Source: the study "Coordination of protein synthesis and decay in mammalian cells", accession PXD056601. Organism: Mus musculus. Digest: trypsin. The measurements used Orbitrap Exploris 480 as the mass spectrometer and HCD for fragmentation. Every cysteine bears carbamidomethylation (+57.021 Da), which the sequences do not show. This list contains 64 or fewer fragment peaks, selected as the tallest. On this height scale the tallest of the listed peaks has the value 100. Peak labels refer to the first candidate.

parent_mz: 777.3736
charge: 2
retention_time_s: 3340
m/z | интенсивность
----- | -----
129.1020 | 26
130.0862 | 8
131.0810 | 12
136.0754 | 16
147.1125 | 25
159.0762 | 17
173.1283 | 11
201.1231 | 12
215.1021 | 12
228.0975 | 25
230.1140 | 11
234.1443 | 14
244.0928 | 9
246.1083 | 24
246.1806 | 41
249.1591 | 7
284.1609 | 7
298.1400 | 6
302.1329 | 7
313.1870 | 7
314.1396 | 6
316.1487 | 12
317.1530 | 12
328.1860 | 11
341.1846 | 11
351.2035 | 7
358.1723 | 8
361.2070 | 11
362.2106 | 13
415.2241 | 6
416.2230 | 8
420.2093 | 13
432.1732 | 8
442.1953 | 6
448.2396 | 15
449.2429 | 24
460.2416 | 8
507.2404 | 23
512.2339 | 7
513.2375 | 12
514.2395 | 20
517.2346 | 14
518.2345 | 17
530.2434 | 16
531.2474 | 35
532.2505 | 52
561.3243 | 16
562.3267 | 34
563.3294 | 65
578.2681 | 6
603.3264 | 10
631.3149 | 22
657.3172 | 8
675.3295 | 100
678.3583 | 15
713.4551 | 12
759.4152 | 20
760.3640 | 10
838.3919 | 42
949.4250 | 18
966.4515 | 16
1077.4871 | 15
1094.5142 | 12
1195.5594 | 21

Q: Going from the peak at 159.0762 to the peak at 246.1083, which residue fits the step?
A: The gap equals 87.0321 and corresponds to serine (S), which has a residue mass of 87.0320.

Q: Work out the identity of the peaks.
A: y1-H2O (129.1020), y1-NH3 (130.0862), a2 (131.0810), imm Y (136.0754), y1 (147.1125), b2 (159.0762), b3-H2O (228.0975), y2 (234.1443), b3 (246.1083), b4-H2O (341.1846), int TQQ (358.1723), y4 (420.2093), int PASGE (442.1953), b5 (460.2416), y5 (507.2404), y7-H2O (657.3172), y7 (675.3295), y8 (838.3919), y9-NH3 (949.4250), y9 (966.4515), y10-NH3 (1077.4871), y10 (1094.5142), y11 (1195.5594)

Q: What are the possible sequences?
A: SASLTQQYPASGESK
Assignment confidence: confident
Could also be: none close